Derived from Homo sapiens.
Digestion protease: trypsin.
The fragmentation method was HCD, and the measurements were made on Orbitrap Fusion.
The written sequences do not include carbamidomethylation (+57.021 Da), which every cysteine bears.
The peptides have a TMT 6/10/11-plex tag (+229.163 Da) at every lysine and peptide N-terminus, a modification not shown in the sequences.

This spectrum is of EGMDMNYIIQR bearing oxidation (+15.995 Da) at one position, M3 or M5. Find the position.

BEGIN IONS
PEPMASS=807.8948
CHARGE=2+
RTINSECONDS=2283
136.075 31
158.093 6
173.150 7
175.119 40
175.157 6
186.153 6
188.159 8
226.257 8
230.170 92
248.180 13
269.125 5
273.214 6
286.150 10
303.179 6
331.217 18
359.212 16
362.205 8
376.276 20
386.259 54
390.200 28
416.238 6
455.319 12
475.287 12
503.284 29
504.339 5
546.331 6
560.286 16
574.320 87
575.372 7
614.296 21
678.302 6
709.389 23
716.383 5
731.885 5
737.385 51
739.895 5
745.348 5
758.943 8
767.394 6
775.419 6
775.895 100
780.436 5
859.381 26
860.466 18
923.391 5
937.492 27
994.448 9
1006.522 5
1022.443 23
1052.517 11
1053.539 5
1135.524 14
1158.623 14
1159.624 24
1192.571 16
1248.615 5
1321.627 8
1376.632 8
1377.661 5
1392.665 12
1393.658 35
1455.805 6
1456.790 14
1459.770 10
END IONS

Site assignment: M3 (EGM[Oxidation]DMNYIIQR). Ion evidence (b4 at 678.302, y7 at 937.492 and y8 at 1052.517) fits M3, not M5.

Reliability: confident, 99%
Identified fragments: [(136.075, "Y immonium"), (158.093, "y1-NH3"), (175.119, "y1"), (230.170, "whole tag"), (286.150, "y2-NH3"), (303.179, "y2"), (331.217, "a1"), (359.212, "b1"), (416.238, "b2"), (614.296, "b4-CH4SO"), (678.302, "b4"), (775.895, "parent-CH4SO++"), (859.381, "b6-CH4SO"), (923.391, "b6"), (937.492, "y7"), (1022.443, "b7-CH4SO"), (1052.517, "y8"), (1248.615, "b9-CH4SO")]